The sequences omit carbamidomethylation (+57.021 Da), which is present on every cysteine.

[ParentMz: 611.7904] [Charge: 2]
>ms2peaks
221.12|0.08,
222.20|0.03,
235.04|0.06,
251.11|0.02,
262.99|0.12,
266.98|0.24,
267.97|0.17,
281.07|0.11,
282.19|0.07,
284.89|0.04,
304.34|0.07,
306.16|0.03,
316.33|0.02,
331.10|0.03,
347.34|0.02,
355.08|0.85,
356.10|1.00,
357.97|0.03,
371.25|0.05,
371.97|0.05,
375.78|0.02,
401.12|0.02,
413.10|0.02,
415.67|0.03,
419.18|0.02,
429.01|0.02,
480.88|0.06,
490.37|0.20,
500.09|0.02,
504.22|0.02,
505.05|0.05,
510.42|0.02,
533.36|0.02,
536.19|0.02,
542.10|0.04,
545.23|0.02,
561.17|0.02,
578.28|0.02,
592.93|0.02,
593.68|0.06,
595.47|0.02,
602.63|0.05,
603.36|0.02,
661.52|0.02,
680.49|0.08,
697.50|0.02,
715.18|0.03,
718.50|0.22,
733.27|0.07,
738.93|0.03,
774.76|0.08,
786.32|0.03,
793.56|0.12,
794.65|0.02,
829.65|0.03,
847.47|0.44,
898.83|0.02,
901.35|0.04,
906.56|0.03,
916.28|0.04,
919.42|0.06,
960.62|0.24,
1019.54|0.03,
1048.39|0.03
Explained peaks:
  304.34 y2
  490.37 y3
  718.50 y5
  847.47 y6
  960.62 y7
  480.88 y7++
  262.99 b2
  733.27 b6
  919.42 b7
  1048.39 b8
  901.35 b7-H2O
  235.04 a2
Match: DFIEDLWER (near certain, 99%)
Modifications: none; Formula: C56H79N13O18; Precursor mass error: -0.3 ppm; Bond coverage: 6 of 8; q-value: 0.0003; Neutral mass: 1221.566 Da; Stretches of unproven order: D1-F2, D5-L6

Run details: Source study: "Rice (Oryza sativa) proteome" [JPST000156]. This one is from Oryza sativa. Sample details: material: undifferentiated cultured cells; extract: tryptic digest. Digestion was done with trypsin. The instrument used was LTQ Orbitrap. Fragments were measured at unit resolution, so match them within 0.5 m/z.